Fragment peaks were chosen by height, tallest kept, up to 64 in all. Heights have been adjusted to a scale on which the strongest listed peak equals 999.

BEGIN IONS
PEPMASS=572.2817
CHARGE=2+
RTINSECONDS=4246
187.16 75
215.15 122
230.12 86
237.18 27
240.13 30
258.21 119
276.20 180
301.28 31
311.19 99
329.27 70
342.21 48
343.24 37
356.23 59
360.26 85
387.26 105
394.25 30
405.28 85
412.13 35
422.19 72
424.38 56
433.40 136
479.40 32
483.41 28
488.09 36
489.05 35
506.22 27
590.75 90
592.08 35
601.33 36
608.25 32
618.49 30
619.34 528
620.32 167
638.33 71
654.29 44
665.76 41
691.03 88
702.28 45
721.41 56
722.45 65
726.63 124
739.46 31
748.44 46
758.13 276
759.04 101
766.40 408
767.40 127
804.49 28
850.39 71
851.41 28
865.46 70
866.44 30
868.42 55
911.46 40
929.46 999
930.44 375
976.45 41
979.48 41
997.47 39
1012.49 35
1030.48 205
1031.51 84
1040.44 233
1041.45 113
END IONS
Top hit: LTYM[Oxidation]LTEEK - 0.70; or LTYM[Oxidation]ITEEK - 0.25
Observed mass: 1142.549 Da
Fragment matches under the best match: a2 at 187.16 | b2 at 215.15 | y2-H2O at 258.21 | y2 at 276.20 | b3-H2O at 360.26 | y3-H2O at 387.26 | y3 at 405.28 | y4 at 506.22 | y5-H2O at 601.33 | y5 at 619.34 | b5 at 638.33 | b6-H2O at 721.41 | b6 at 739.46 | y6-H2O at 748.44 | y6 at 766.40 | y6 iso1 at 767.40 | b7-H2O at 850.39 | b7-H2O iso1 at 851.41 | b7 at 868.42 | y7-H2O at 911.46 | y7 at 929.46 | y7 iso1 at 930.44 | b8-H2O at 979.48 | b8 at 997.47 | y8-H2O at 1012.49 | y8 at 1030.48 | y8 iso1 at 1031.51

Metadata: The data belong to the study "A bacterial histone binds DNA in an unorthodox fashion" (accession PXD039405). enzyme=trypsin. Precursors were fragmented using CID. Low-resolution MS/MS; allow 0.5 m/z on fragment masses.